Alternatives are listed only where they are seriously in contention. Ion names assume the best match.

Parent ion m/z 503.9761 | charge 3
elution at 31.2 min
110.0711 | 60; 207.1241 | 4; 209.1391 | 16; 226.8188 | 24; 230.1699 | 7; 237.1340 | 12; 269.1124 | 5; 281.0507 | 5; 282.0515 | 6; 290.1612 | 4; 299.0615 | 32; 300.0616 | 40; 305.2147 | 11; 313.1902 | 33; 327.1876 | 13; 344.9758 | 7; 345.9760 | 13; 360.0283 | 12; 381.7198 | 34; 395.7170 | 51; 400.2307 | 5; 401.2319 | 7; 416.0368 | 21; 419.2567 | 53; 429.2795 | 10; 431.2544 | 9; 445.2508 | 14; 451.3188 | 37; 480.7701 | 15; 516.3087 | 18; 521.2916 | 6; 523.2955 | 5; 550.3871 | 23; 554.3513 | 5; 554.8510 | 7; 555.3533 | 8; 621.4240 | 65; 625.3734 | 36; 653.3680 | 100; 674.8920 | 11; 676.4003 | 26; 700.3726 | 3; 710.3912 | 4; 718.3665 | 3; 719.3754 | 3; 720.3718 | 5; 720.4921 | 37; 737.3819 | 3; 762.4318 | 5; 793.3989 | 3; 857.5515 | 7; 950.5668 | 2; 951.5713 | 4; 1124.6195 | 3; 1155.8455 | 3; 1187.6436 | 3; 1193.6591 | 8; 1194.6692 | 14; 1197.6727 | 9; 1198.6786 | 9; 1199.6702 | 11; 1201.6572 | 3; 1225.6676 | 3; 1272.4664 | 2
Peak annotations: y1 (451.3188), y2 (550.3871), y3 (621.4240), y4 (720.4921), y5 (857.5515), y5²⁺ (429.2795), b1 (419.2567), b2 (516.3087), b3 (653.3680), b3²⁺ (327.1876), b4²⁺ (395.7170), b5²⁺ (445.2508), b6²⁺ (480.7701), a3 (625.3734), int(HV-CO) (209.1391), int(HV) (237.1340), immonium H (110.0711), tag ion (305.2147)
Top hit: (+304.21)-NPHHVAVK(+304.21) (prob. 99%)
PTMs: a TMTpro tag on the N-terminus and a TMTpro tag on K8
Calculated mass: 1508.9073 Da
Error: -0.5 ppm
Intensity explained: 57%
Cleavages seen: 7 of 7
Protein match: Long-chain fatty-acid-CoA ligase (Bd3149, Q6MIK6)
Organism: Bdellovibrio bacteriovorus
Residues whose order the peaks leave open: none

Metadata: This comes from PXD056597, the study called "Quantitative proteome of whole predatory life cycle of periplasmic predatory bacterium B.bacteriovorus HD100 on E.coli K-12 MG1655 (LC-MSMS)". The biological source of the sample is Bdellovibrio bacteriovorus HD100. Recorded for this sample: strain: HD100 and K-12 MG1655; material: cell pellet; genotype: wild type; medium: Ca/HEPES buffer. Digest: trypsin. Note that the instrument was Orbitrap Fusion Lumos.